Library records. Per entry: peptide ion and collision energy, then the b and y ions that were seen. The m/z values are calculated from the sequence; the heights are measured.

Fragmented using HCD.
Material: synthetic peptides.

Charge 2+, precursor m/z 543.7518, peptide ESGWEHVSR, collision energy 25
957.454 [7] y8+
912.385 [6] b8+
870.422 [42] y7+
825.353 [17] b7+
813.400 [14] y6+
726.284 [13] b6+
627.321 [84] y5+
589.225 [11] b5+
498.278 [83] y4+
479.230 [100] y8++
460.183 [7] b4+
435.714 [100] y7++
407.204 [20] y6++
361.219 [38] y3+
314.164 [8] y5++
274.103 [9] b3+
262.151 [44] y2+
249.643 [7] y4++
217.082 [10] b2+
175.119 [13] y1+

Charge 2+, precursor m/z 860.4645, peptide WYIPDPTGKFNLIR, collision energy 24
1257.695 [58] y11+
1045.615 [21] y9+
685.893 [37] y12++
629.351 [100] y11++
523.311 [16] y9++
463.234 [21] b3+
350.150 [63] b2+

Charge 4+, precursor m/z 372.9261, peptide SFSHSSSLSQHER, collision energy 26
1030.491 [4] y9+
943.459 [3] y8+
856.427 [7] y7+
833.379 [1] b8+
769.395 [7] y6+
720.295 [2] b7+
656.311 [51] y5+
633.263 [5] b6+
627.795 [4] y11++
584.279 [14] y10++
569.279 [23] y4+
546.231 [1] b5+
515.749 [63] y9++
472.233 [19] y8++
467.888 [35] y12+++
459.199 [3] b4+
441.220 [56] y3+
428.717 [20] y7++
418.866 [100] y11+++
389.855 [59] y10+++
385.201 [10] y6++
344.169 [1] y9+++
328.659 [23] y5++
304.162 [23] y2+
286.147 [3] y7+++
285.143 [3] y4++
235.108 [11] b2+
230.103 [2] b4++
221.114 [18] y3++
175.119 [15] y1+